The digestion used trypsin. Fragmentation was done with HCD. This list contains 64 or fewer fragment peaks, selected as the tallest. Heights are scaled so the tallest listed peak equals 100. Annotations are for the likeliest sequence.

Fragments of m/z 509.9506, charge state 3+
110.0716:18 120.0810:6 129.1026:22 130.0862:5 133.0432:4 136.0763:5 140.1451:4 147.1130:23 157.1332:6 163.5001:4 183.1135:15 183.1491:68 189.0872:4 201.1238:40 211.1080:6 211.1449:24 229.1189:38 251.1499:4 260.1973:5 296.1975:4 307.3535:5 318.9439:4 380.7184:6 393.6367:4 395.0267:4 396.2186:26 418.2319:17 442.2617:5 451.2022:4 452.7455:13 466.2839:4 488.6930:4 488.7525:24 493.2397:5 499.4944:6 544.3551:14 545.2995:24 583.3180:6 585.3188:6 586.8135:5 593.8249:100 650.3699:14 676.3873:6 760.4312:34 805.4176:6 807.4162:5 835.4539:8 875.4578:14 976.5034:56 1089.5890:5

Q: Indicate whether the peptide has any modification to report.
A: The answer is no.

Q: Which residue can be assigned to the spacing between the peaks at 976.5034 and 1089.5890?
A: The gap is 113.0856, which matches leucine or isoleucine (L/I), residue mass 113.0841.

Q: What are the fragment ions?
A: y1-H2O at 129.1026, y1-NH3 at 130.0862, y1 at 147.1130, int. IP-CO at 183.1491, a2 at 201.1238, b2-H2O at 211.1080, int. IP at 211.1449, b2 at 229.1189, y6++ at 380.7184, y10+++ at 396.2186, y8++ at 488.7525, y4 at 544.3551, y9++ at 545.2995, y10-NH3++ at 585.3188, y10++ at 593.8249, y11++ at 650.3699, y6 at 760.4312, y7 at 875.4578, y8 at 976.5034, y9 at 1089.5890

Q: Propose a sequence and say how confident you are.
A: EVIPITDSELRQK
ID confidence: 99%